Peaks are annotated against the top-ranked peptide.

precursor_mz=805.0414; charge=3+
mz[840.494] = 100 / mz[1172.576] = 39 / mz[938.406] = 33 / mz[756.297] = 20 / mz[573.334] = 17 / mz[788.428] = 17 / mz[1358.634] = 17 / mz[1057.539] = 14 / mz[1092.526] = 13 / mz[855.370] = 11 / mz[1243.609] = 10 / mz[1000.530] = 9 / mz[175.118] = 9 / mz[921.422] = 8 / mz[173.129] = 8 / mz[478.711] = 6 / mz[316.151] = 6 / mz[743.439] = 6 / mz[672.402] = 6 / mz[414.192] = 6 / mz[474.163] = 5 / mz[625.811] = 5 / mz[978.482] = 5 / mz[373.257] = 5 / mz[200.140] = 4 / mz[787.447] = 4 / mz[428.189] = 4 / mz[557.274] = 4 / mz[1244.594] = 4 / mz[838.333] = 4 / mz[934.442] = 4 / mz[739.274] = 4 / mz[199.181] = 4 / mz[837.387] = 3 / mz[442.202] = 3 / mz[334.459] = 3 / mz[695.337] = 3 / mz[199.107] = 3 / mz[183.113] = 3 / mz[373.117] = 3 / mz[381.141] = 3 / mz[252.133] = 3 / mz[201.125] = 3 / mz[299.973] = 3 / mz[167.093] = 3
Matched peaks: 173.13: internal VT-CO, 175.12: y1, 183.11: internal VT-H2O, 199.11: internal TP, 201.13: internal VT, 316.15: internal TVD, 373.12: b3, 373.26: y3, 474.16: b4, 573.33: y5, 672.40: y6, 739.27: b7-NH3, 743.44: y7, 756.30: b7, 838.33: b8-NH3, 840.49: y8, 855.37: b8, 938.41: b9-H2O, 1000.53: y9, 1057.54: y10, 1172.58: y11, 1243.61: y12, 1358.63: y13
Suggested sequence: C[Carbamidomethyl]PDTPANVTVDAN[Deamidated]GC[Carbamidomethyl]PAVAEVVR
Assignment confidence: 98%
Mods: carbamidomethylation on C1, deamidation on N13 and carbamidomethylation on C15; Calculated mass: 2412.1050 Da; Share of listed intensity explained: 75%; Precursor neutral mass: 2412.102 Da

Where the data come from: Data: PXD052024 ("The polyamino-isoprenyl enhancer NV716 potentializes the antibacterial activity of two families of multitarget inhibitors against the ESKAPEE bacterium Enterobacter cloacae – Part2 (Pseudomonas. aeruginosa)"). Sample species: Pseudomonas aeruginosa BWHPSA046. Lysate (1 mg/mL) incubated with CyC32yne 200 µM or DMSO overnight; click reaction with desthiobiotin-PEG3-azide; acetone precipitation; streptavidin enrichment; in-gel trypsin digestion; nanoLC-MS/MS on Q Exactive Plus (HCD). Conditions of this sample: strain: PAO1; material: total cell lysate; extract: streptavidin enrichment of desthiobiotin-clicked proteins. Proteins were digested with trypsin. Spectrometer: Q Exactive Plus. These are deconvoluted peaks, so an ion of higher charge, the precursor included, can appear at its 1+ m/z.